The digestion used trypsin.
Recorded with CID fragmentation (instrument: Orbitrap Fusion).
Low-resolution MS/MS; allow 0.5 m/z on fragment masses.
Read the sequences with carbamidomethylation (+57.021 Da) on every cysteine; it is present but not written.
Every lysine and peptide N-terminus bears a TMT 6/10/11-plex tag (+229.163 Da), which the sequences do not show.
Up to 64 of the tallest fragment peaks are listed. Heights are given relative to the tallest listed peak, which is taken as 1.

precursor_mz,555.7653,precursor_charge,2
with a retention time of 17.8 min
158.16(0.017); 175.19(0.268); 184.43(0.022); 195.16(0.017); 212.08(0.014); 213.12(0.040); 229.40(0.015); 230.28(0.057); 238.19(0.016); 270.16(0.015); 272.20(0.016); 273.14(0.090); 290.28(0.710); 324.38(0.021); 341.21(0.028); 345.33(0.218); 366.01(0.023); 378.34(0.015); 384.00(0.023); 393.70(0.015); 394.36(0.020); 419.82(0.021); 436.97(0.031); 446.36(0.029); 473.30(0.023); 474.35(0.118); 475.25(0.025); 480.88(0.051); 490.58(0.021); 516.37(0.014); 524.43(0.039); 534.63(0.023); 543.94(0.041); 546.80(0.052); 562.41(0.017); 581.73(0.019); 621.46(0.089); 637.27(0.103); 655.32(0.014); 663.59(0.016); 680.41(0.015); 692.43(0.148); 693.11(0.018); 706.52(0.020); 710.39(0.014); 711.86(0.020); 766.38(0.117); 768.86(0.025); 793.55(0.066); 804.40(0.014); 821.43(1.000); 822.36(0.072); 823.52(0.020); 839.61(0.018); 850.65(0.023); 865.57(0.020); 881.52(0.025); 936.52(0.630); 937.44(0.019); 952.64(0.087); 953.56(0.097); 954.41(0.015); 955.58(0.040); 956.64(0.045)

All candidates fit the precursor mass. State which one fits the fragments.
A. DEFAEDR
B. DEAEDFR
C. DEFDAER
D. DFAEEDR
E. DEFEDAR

DEFAEDR, option A.

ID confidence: 98%
Peak annotations: 175.19 y1, 290.28 y2, 637.27 y5, 766.38 y6, 384.00 y6(2+), 345.33 b1, 474.35 b2, 621.46 b3, 692.43 b4, 821.43 b5, 936.52 b6, 273.14 y2-NH3, 473.30 y4-NH3, 446.36 a2, 793.55 a5, 546.80 precursor-H2O(2+), 475.25 b2 iso1, 822.36 b5 iso1, 937.44 b6 iso1